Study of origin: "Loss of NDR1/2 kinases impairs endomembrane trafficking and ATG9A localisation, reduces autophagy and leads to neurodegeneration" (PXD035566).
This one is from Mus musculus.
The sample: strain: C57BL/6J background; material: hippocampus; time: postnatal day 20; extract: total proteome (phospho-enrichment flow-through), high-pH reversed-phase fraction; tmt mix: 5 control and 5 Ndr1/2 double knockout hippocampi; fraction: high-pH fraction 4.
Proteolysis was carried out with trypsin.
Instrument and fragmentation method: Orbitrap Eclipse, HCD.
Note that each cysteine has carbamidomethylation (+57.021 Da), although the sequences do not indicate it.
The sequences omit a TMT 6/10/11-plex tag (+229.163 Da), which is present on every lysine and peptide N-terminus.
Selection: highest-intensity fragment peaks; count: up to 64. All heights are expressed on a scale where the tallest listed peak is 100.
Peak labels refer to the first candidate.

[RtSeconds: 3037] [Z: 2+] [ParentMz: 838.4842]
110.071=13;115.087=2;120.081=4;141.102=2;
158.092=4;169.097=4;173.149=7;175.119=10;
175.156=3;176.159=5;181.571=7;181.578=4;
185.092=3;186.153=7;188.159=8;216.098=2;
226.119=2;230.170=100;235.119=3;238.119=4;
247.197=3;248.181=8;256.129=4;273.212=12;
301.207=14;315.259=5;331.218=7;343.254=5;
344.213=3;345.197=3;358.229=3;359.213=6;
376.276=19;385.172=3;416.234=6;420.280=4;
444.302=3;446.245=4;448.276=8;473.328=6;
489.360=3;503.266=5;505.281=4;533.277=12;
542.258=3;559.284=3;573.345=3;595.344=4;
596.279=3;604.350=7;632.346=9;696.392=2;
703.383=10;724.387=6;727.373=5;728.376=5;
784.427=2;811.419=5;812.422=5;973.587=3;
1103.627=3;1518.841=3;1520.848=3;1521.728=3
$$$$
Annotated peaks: y1 +K at 376.276 | y2 +I at 489.360 | y7 at 973.587 | b1 +E at 359.213 | b2 +S at 446.245 | b3 +S at 533.277 | b4 +V at 632.346 | b5 +A at 703.383 | a1 at 331.218 | a3 at 505.281 | a4 at 604.350 | cleaved tag at 230.170
Leading candidate: ESSVAPASQTIK (almost certain)
PTMs: only the fixed ones
Molecular formula: C67[13C]8H128N16[15N]2O24
Monoisotopic mass: 1674.9558 Da
Cleavages seen: 7 of 11
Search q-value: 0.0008
Source protein: Suppressor of IKBKE 1 (Sike1, Q9CPR7)
Taxon: Mus musculus